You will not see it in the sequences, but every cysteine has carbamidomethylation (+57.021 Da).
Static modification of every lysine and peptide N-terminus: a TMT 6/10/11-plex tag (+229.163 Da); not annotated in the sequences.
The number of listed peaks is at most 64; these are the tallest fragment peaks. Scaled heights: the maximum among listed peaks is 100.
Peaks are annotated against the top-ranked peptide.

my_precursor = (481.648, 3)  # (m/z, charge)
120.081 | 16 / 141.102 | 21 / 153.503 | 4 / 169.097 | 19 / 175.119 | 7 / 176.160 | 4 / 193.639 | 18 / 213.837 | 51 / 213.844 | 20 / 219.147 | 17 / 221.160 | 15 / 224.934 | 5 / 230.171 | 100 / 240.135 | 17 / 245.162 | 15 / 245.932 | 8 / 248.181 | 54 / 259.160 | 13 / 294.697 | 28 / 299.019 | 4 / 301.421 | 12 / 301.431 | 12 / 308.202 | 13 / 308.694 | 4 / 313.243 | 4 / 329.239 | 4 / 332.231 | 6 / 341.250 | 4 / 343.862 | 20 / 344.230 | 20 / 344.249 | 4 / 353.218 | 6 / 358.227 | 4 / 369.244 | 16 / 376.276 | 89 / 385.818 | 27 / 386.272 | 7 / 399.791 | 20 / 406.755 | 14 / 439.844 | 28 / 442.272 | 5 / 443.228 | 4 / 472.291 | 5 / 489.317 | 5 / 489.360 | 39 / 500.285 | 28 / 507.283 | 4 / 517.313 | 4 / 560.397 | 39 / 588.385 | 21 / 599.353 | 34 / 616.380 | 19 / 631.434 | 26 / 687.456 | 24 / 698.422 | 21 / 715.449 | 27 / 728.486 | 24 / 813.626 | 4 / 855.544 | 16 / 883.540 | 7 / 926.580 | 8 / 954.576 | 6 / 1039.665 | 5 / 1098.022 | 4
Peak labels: 376.276 y1; 489.360 y2; 560.397 y3; 631.434 y4; 728.486 y5; 386.272 b1; 193.639 b1++; 517.313 b2; 259.160 b2++; 616.380 b3; 308.694 b3++; 715.449 b4; 358.227 b4++; 406.755 b5++; 883.540 b6; 442.272 b6++; 954.576 b7; 500.285 b2-NH3; 599.353 b3-NH3; 698.422 b4-NH3; 489.317 a2; 588.385 a3; 687.456 a4; 855.544 a6; 926.580 a7; 141.102 int(PA-CO); 169.097 int(PA); 240.135 int(PAA); 353.218 int(PAAL); 230.171 intact tag
Peptide call: RMVVPAALK, 0.99
Share of listed intensity explained: 59%

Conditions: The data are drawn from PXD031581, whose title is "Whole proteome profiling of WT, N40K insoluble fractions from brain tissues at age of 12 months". organism=Mus musculus. Recorded for this sample: run type: fraction series; material: hippocampus; time: 12 months of age; extract: RIPA-insoluble fraction (8 M urea, 2% SDS); tmt mix: wild type and N40K transgenic; fraction: 34. For digestion, trypsin was used. Acquisition: HCD on Q Exactive HF.